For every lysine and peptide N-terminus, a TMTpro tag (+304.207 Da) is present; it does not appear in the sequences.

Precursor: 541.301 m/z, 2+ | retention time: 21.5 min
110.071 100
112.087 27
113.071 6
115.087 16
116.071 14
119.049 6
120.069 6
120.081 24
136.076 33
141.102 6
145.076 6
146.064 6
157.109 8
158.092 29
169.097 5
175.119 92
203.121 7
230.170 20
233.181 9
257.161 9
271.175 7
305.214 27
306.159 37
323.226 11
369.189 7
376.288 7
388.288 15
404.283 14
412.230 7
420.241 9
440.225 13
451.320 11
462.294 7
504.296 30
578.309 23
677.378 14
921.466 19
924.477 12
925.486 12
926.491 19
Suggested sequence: GTDVMVR (confidence 90%)
Matched intensity: 36%; Backbone bonds with an ion: 3 of 6; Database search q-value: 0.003; Stretches of unproven order: G1-D3, M5-V6
Ion assignments: 175.119: y1, 504.296: y4, 158.092: y1-NH3, 112.087: imm R-NH3, 305.214: tag ion, 578.309: b3, 677.378: b4, 257.161: y2-NH3, 157.109: y1-H2O

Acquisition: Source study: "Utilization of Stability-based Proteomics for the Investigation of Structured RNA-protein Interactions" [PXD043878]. The specimen is from Homo sapiens. Recorded for this sample: strain: LNCaP; material: nuclear lysate. The protease used was trypsin. Acquired on Orbitrap Exploris 480 with HCD.